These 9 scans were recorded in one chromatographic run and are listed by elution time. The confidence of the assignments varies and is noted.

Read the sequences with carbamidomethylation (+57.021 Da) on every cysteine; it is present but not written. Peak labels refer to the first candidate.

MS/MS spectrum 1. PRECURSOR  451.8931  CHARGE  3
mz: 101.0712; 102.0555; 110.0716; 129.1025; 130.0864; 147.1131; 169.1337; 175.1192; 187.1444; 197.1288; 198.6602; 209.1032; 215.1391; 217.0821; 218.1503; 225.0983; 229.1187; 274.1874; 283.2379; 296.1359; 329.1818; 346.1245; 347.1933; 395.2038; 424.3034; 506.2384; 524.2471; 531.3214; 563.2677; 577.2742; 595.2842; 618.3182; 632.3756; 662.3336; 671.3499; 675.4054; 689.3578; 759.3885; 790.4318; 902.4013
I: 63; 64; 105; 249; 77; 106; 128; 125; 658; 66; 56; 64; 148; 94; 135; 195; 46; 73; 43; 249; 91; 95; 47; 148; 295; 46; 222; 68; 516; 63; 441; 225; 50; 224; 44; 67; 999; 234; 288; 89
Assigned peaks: 147.1131 -> y1 +K, 218.1503 -> y2 +A, 347.1933 -> y3 +E, 563.2677 -> y5 +SE, 662.3336 -> y6 +V, 759.3885 -> y7 +P, 225.0983 -> b2 +SH, 296.1359 -> b3 +A, 395.2038 -> b4 +V, 524.2471 -> b5 +E, 595.2842 -> b6 +A, 129.1025 -> y1-H2O, 130.0864 -> y1-NH3, 329.1818 -> y3-H2O, 506.2384 -> b5-H2O, 577.2742 -> b6-H2O, 169.1337 -> PV-CO internal, 197.1288 -> PV internal, 209.1032 -> HA internal, 217.0821 -> SE internal, 229.1187 -> VE internal, 346.1245 -> SEE internal, 102.0555 -> E immonium, 110.0716 -> H immonium
Call: SHAVEAPVSEEAK (99%)
Modified residues: none; Matched intensity: 53%

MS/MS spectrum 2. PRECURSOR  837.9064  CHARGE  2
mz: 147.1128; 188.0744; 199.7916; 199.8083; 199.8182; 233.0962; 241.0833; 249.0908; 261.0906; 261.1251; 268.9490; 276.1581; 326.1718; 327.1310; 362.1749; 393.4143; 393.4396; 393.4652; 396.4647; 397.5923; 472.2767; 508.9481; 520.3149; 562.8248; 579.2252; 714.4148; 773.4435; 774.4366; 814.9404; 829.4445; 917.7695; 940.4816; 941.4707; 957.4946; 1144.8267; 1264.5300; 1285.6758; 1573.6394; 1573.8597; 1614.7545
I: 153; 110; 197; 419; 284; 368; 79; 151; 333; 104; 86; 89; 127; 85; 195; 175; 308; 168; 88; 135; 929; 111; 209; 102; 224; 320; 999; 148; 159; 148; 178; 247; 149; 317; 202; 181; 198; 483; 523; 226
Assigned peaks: 147.1128 -> y1 +K, 276.1581 -> y2 +E, 472.2767 -> y4 +PV, 714.4148 -> y6 +NK, 829.4445 -> y7 +N[+0.9840], 957.4946 -> y8 +Q, 1285.6758 -> y11 +TNL, 261.0906 -> b2 +ME, 940.4816 -> y8-NH3, 233.0962 -> a2, 326.1718 -> PVE internal
Call: MEETNLQN[+0.9840]NKPVEK (95%)
Modified residues: deamidation on N8; Matched intensity: 33%

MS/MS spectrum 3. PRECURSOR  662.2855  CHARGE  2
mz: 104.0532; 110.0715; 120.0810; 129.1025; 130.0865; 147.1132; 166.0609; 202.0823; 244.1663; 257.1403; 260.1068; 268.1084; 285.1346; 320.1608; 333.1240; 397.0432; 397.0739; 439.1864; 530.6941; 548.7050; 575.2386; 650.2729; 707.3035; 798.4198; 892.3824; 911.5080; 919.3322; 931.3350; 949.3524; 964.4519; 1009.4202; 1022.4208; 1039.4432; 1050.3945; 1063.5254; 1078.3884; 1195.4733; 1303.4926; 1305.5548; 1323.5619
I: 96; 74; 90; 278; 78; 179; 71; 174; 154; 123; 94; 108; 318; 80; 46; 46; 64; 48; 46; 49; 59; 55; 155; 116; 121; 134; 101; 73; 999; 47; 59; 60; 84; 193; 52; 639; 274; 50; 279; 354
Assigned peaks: 147.1132 -> y1 +K, 1039.4432 -> y9, 285.1346 -> b2 +FH, 949.3524 -> b8, 1078.3884 -> b9 +E, 129.1025 -> y1-H2O, 130.0865 -> y1-NH3, 1022.4208 -> y9-NH3, 931.3350 -> b8-H2O, 530.6941 -> b9-H2O^2, 257.1403 -> a2, 1050.3945 -> a9, 1323.5619 -> precursor, 202.0823 -> NS internal, 110.0715 -> H immonium, 120.0810 -> F immonium
Call: FHPNVNSDEVK plus a calcium ion in place of two protons (+37.947 Da), site not determined (40%) or none of these (60%)

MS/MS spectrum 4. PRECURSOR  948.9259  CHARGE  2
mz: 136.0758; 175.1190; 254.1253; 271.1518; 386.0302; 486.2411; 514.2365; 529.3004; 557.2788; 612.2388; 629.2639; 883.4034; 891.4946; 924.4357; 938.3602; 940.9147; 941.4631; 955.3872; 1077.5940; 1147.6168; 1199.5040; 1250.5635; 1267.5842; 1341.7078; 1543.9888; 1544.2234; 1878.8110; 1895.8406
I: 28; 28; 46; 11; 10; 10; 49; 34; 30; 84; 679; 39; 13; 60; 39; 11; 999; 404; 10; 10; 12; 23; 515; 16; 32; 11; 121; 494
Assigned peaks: 175.1190 -> y1 +R, 941.4631 -> y7, 1267.5842 -> y10 +PND, 271.1518 -> b2 +NR, 514.2365 -> b4 +NE, 629.2639 -> b5 +D, 955.3872 -> b8 +PND, 1199.5040 -> b10 +PF, 924.4357 -> y7-NH3, 1250.5635 -> y10-NH3, 254.1253 -> b2-NH3, 612.2388 -> b5-NH3, 938.3602 -> b8-NH3, 486.2411 -> a4, 1895.8406 -> precursor
Call: NRNEDPNDPFNFFNR as its M+1 isotope (90%)
Modified residues: none; Matched intensity: 90%

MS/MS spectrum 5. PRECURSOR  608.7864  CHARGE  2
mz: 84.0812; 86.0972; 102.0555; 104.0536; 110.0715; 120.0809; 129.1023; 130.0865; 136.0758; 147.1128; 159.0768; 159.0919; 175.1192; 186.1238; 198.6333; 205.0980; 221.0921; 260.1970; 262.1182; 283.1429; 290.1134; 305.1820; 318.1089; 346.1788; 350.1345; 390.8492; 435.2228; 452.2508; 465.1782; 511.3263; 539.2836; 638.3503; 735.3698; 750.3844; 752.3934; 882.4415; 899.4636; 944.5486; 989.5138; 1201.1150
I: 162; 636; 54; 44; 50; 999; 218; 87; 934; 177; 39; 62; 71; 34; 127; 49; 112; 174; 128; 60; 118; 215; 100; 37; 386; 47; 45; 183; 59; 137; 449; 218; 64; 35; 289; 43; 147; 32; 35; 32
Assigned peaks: 147.1128 -> y1 +K, 305.1820 -> y3 +GT, 452.2508 -> y4 +F, 539.2836 -> y5 +S, 638.3503 -> y6 +V, 752.3934 -> y7 +N, 899.4636 -> y8 +F, 318.1089 -> b3 +GN[-17.0265]Y, 465.1782 -> b4 +F, 129.1023 -> y1-H2O, 130.0865 -> y1-NH3, 435.2228 -> y4-NH3, 735.3698 -> y7-NH3, 882.4415 -> y8-NH3, 290.1134 -> a3, 159.0768 -> GT internal, 205.0980 -> FG internal, 262.1182 -> FN internal, 84.0812 -> K-NH3 immonium, 120.0809 -> F immonium, 136.0758 -> Y immonium
Call: GN[-17.0265]YFNVSFGTK (70%) or none of these (30%)

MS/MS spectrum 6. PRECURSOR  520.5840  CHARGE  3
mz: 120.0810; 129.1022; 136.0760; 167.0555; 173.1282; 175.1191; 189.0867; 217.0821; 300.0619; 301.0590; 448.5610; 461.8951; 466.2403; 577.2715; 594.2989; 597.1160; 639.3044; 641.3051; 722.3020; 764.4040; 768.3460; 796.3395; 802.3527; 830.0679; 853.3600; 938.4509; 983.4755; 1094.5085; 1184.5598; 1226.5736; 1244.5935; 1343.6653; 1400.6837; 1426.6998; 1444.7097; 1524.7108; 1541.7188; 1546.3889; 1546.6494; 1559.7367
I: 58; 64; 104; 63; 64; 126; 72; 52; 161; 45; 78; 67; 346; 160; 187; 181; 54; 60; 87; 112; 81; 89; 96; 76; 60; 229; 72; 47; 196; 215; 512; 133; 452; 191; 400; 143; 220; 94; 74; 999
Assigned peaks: 175.1191 -> y1 +R, 466.2403 -> y4 +GAY, 594.2989 -> y5 +Q, 764.4040 -> y7 +GL, 1244.5935 -> y11, 1343.6653 -> y12 +V, 448.5610 -> y12^3, 1444.7097 -> y13 +T, 217.0821 -> b2 +DT, 796.3395 -> b7, 853.3600 -> b8 +G, 1094.5085 -> b10 +LQ, 577.2715 -> y5-NH3, 1226.5736 -> y11-H2O, 1426.6998 -> y13-H2O, 189.0867 -> a2, 768.3460 -> a7, 1559.7367 -> precursor, 136.0760 -> Y immonium
Call: DTVSLLEGLQGAYR with a calcium ion in place of two protons (+37.947 Da) (unlocalised) (90%)

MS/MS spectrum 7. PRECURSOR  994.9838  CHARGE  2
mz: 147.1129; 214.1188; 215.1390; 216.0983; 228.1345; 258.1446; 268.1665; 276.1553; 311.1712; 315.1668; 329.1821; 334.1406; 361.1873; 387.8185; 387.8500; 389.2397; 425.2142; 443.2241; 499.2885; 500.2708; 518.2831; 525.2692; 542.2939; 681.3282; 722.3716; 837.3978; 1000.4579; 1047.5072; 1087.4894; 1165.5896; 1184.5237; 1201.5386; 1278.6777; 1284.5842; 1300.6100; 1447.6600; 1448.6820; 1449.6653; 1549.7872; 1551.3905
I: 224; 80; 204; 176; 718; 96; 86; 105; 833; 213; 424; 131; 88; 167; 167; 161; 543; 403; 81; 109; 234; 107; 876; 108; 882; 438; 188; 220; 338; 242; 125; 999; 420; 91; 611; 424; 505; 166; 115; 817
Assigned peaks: 147.1129 -> y1 +K, 276.1553 -> y2 +E, 389.2397 -> y3 +L, 518.2831 -> y4 +E, 722.3716 -> y6 +GF, 837.3978 -> y7 +D, 1000.4579 -> y8 +Y, 1087.4894 -> y9 +S, 1201.5386 -> y10 +N, 1300.6100 -> y11 +V, 228.1345 -> b2 +[+43.0058]-AL, 329.1821 -> b3 +T, 443.2241 -> b4 +N, 542.2939 -> b5 +V, 258.1446 -> y2-H2O, 500.2708 -> y4-H2O, 311.1712 -> b3-H2O, 425.2142 -> b4-H2O, 525.2692 -> b5-NH3, 214.1188 -> NV internal, 215.1390 -> LT internal, 216.0983 -> TN internal, 315.1668 -> TNV internal, 334.1406 -> GFE internal, 361.1873 -> NVF internal
Call: [+43.0058]-ALTNVFVNSYDGFELEK (85%) or none of these (15%)
Modified residues: carbamylation on the N-terminus; Matched intensity: 71%

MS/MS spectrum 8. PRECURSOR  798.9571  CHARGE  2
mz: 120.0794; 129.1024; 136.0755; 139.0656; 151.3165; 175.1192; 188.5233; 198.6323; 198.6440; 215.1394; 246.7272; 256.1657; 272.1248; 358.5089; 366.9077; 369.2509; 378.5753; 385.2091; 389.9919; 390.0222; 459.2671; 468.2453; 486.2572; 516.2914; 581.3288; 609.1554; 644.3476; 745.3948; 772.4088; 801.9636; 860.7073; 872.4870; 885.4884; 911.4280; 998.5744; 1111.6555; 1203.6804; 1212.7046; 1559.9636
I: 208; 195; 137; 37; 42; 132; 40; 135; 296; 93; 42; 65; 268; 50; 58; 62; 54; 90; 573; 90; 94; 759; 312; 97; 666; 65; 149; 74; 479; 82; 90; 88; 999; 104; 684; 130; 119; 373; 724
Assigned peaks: 175.1192 -> y1 +R, 459.2671 -> y4 +GVQ, 516.2914 -> y5 +G, 644.3476 -> y6 +Q, 772.4088 -> y7 +Q, 885.4884 -> y8 +I, 998.5744 -> y9 +L, 1111.6555 -> y10 +L, 1212.7046 -> y11 +T, 272.1248 -> b2 +[+43.0058]-DI, 385.2091 -> b3 +I, 486.2572 -> b4 +T, 468.2453 -> b4-H2O, 581.3288 -> b5-H2O, 215.1394 -> IT internal
Call: [+43.0058]-DIITLLIQQGGVQR (85%) or none of these (15%)
Modified residues: carbamylation on the N-terminus; Matched intensity: 61%

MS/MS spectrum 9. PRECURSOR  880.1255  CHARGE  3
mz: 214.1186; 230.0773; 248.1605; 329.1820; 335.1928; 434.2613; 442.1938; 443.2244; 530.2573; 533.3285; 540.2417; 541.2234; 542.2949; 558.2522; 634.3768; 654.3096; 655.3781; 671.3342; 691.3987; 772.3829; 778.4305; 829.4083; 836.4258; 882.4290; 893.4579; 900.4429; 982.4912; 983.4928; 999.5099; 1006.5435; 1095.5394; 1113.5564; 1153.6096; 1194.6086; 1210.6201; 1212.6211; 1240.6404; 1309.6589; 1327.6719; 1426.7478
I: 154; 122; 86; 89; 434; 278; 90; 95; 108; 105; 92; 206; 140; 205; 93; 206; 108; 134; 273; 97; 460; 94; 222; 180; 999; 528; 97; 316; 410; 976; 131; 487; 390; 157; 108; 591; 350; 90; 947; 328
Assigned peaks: 248.1605 -> y2 +TK, 335.1928 -> y3 +S, 434.2613 -> y4 +V, 533.3285 -> y5 +V, 634.3768 -> y6 +T, 691.3987 -> y7 +G, 778.4305 -> y8 +S, 893.4579 -> y9 +D, 1006.5435 -> y10 +I, 1153.6096 -> y11 +F, 1240.6404 -> y12 +S, 1327.6719 -> y13 +S, 1426.7478 -> y14 +V, 230.0773 -> b2 +N[+0.9840]N, 558.2522 -> b6, 671.3342 -> b7 +I, 772.3829 -> b8 +T, 829.4083 -> b9 +G, 900.4429 -> b10 +A, 999.5099 -> b11 +V, 1113.5564 -> b12 +N, 1212.6211 -> b13 +V, 1309.6589 -> y13-H2O, 540.2417 -> b6-H2O, 541.2234 -> b6-NH3, 654.3096 -> b7-NH3, 882.4290 -> b10-H2O, 982.4912 -> b11-NH3, 1095.5394 -> b12-H2O, 1194.6086 -> b13-H2O, 530.2573 -> a6, 214.1186 -> VN internal, 329.1820 -> TGGI internal
Call: N[+0.9840]NTGGIITGAVNVVSSFIDSGTVVSTK (70%) or NN[+0.9840]TGGIITGAVNVVSSFIDSGTVVSTK (30%)
The fragments leave the site open.

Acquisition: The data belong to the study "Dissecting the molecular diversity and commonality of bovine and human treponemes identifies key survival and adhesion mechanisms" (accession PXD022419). Sample conditions: organism: Treponema phagedenis; material: cell pellet. Enzymatic digestion was performed using trypsin. Mass spectrometer: Q Exactive.